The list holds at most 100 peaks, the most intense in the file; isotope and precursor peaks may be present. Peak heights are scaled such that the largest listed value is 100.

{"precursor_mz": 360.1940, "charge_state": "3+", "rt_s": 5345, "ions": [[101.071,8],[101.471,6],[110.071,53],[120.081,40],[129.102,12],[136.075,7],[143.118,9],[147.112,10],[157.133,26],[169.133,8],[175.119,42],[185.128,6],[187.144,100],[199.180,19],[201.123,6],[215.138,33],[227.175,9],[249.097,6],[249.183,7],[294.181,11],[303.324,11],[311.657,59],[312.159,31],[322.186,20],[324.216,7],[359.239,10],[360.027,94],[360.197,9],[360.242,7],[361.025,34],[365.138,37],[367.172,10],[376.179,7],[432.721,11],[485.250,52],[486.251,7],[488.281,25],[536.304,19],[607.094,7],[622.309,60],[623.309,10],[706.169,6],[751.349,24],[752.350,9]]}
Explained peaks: H immonium at 110.071, F immonium at 120.081, Y immonium at 136.075, y1 at 175.119, a2 at 187.144, int. LL-CO at 199.180, b2 at 215.138, int. LL at 227.175, y4^2+ at 311.657, y4^2+ isotope at 312.159, y2 at 322.186, y5-H2O^2+ at 367.172, y5^2+ at 376.179, y6^2+ at 432.721, y3 at 485.250, y3 isotope at 486.251, y4 at 622.309, y4 isotope at 623.309, y5 at 751.349, y5 isotope at 752.350
Ranking:
  TLLEHYFR | almost certain, 99%
Mods: none; Theoretical neutral mass: 1077.5607 Da; Measured neutral mass: 1077.560 Da

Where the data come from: Sample details: organism: microbial mat metagenome (Epsilon- and Gammaproteobacteria); material: filamentous microbial biofilm; setting: shallow-water marine gas vent, about 3 m depth; extract: total protein, Laemmli buffer and urea, in-gel trypsin digest; method: label-free nanoLC-MS/MS, C18, Q Exactive HF, data-dependent acquisition. The sample was digested using trypsin.